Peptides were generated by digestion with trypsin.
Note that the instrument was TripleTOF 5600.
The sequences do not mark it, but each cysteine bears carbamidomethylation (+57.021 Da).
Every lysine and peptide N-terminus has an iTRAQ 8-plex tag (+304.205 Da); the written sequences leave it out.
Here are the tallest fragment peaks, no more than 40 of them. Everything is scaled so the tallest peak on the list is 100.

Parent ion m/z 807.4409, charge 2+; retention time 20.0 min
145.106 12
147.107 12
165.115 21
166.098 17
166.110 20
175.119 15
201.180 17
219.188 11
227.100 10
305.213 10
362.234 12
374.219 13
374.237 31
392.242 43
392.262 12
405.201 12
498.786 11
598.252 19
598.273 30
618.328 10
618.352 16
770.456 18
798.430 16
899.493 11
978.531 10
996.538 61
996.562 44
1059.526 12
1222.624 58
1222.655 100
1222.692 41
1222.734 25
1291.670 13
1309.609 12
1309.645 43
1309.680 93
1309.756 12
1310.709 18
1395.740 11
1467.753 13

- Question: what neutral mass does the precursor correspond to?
  (m/z − 1.00728) × 2 = 1612.867 Da.

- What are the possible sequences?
  SPEPEGSAPALVR (confidence 99%)

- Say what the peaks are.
  y1 175.119 | cleaved tag 305.213 | b1 392.242 | y10++ 498.786 | b3 618.352 | y8 770.456 | precursor-H2O++ 798.430 | y9 899.493 | y10-H2O 978.531 | y10 996.538 | b8 1059.526 | y12 1222.655